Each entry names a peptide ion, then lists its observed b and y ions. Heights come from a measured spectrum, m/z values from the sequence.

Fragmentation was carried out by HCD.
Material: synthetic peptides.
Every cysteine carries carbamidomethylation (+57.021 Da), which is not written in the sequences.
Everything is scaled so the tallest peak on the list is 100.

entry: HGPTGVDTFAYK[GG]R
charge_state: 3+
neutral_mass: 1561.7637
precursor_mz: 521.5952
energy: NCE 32
data:
  175.12: 15  # y_1+
  195.09: 9  # b_2+
  275.14: 3  # b_6++
  290.66: 4  # y_3++
  326.18: 7  # y_4++
  383.18: 5  # b_8++
  393.19: 4  # b_4+
  399.72: 6  # y_5++
  417.26: 15  # y_2+
  450.21: 28  # b_5+
  549.28: 32  # b_6+
  580.32: 63  # y_3+
  651.36: 100  # y_4+
  664.30: 49  # b_7+
  765.35: 40  # b_8+
  798.43: 41  # y_5+
  899.47: 13  # y_6+
  912.42: 5  # b_9+
  983.46: 5  # b_10+
  1014.50: 8  # y_7+

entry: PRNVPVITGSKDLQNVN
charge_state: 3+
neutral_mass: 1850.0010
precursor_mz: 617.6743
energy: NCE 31
data:
  133.06: 74  # y_1+
  232.13: 17  # y_2+
  234.14: 4  # b_4++
  254.16: 3  # b_2+
  282.67: 39  # b_5++
  332.20: 19  # b_6++
  346.17: 4  # y_3+
  368.20: 3  # b_3+
  388.74: 20  # b_7++
  439.27: 19  # b_8++
  467.27: 35  # b_4+
  467.78: 2  # b_9++
  474.23: 2  # y_4+
  564.33: 3  # b_5+
  575.34: 1  # b_11++
  632.85: 15  # b_12++
  663.39: 85  # b_6+
  689.40: 16  # b_13++
  753.43: 50  # b_14++
  776.48: 44  # b_7+
  810.45: 100  # b_15++
  830.44: 2  # y_7+
  859.98: 17  # b_16++
  877.53: 9  # b_8+
  917.47: 2  # y_8+
  934.55: 3  # b_9+
  974.49: 4  # y_9+
  1021.58: 4  # b_10+
  1075.54: 4  # y_10+
  1149.67: 1  # b_11+
  1264.70: 2  # b_12+

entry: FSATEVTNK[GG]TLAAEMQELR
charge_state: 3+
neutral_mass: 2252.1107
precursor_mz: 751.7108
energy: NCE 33
data:
  175.12: 14  # y_1+
  235.11: 18  # b_2+
  288.20: 13  # y_2+
  306.14: 3  # b_3+
  407.19: 5  # b_4+
  417.25: 7  # y_3+
  536.24: 5  # b_5+
  545.30: 18  # y_4+
  635.30: 5  # b_6+
  676.34: 41  # y_5+
  702.37: 6  # y_11++
  736.35: 3  # b_7+
  759.39: 5  # y_12++
  805.39: 43  # y_6+
  809.91: 5  # y_13++
  859.45: 5  # y_14++
  876.42: 72  # y_7+
  947.46: 100  # y_8+
  1010.01: 2  # y_17++
  1060.55: 41  # y_9+
  1161.59: 38  # y_10+
  1403.73: 6  # y_11+
  1517.77: 4  # y_12+
  1618.82: 6  # y_13+

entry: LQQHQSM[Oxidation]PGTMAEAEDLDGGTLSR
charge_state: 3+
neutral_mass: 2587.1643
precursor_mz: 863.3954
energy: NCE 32
data:
  175.12: 21  # y_1+
  242.15: 11  # b_2+
  262.15: 15  # y_2+
  375.24: 7  # y_3+
  435.20: 6  # b_7++
  507.27: 8  # b_4+
  512.24: 9  # b_9++
  533.30: 10  # y_5+
  562.76: 32  # b_10++
  590.33: 100  # y_6+
  628.28: 11  # b_11++
  635.33: 14  # b_5+
  663.80: 15  # b_12++
  705.35: 82  # y_7+
  722.36: 15  # b_6+
  728.32: 9  # b_13++
  763.84: 4  # b_14++
  818.44: 57  # y_8+
  860.40: 11  # y_17++
  869.39: 73  # b_7+
  933.46: 68  # y_9+
  1023.47: 5  # b_9+
  1062.51: 63  # y_10+
  1107.48: 5  # b_21++
  1124.52: 10  # b_10+
  1133.54: 70  # y_11+
  1255.56: 6  # b_11+
  1262.59: 45  # y_12+
  1326.59: 5  # b_12+
  1333.62: 26  # y_13+
  1455.64: 6  # b_13+
  1464.66: 8  # y_14+
  1565.71: 4  # y_15+

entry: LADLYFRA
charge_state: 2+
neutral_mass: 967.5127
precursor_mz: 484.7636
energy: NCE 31
data:
  185.13: 23  # b_2+
  246.16: 3  # y_2+
  300.16: 29  # b_3+
  393.22: 14  # y_3+
  556.29: 44  # y_4+
  669.37: 38  # y_5+
  784.40: 100  # y_6+
  855.44: 56  # y_7+